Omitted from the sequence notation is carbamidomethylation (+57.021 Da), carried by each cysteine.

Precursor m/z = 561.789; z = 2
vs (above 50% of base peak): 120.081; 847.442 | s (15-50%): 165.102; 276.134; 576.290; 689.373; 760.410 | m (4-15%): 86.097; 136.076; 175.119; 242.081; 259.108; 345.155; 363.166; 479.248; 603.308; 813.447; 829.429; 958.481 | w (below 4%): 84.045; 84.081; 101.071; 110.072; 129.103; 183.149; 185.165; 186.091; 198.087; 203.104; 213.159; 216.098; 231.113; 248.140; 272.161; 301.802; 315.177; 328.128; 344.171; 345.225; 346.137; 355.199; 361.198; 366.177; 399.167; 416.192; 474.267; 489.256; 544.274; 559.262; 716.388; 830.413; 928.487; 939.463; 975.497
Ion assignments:
ion	m/z
y1	175.119
y2	361.198
y3	489.256
y4	576.290
y5	689.373
y6	760.410
y7	847.442
y8	975.497
b2	276.134
b3	363.166
y2-NH3	344.171
y4-NH3	559.262
y7-H2O	829.429
y7-NH3	830.413
y8-NH3	958.481
y8-H2O²⁺	479.248
b2-NH3	259.108
b3-H2O	345.155
b3-NH3	346.137
b4-H2O	416.192
a2	248.140
int QS-H2O	198.087
int QS	216.098
int SAI	272.161
Q-NH3 immonium	84.045
L/I immonium	86.097
Q immonium	101.071
F immonium	120.081
Peptide: FQSAISQWR
Match confidence: near certain
PTMs: none; Molecular formula: C51H75N15O14; From protein: Protein CASP (SMACR_04463, A0A8S9A133); Location: 28-36; Taxon: Sordaria macrospora; Precursor neutral mass: 1121.563 Da
Likely interfering peptide: IKVHEVYPLEEVAR, charge 3, m/z 561.31; its peaks: y3 345.225, y4 474.267, y5 603.308, y7 813.447

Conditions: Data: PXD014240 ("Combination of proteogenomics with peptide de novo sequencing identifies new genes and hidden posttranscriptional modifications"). The analysed material came from Sordaria macrospora. Recorded for this sample: strain: R19027 (wild type); genotype: wild type; genome: PRJNA391581; material: mycelium; time: 7 days; medium: BMM liquid medium; method: trypsin digestion, pH 8. The protein sample was treated with trypsin for digestion.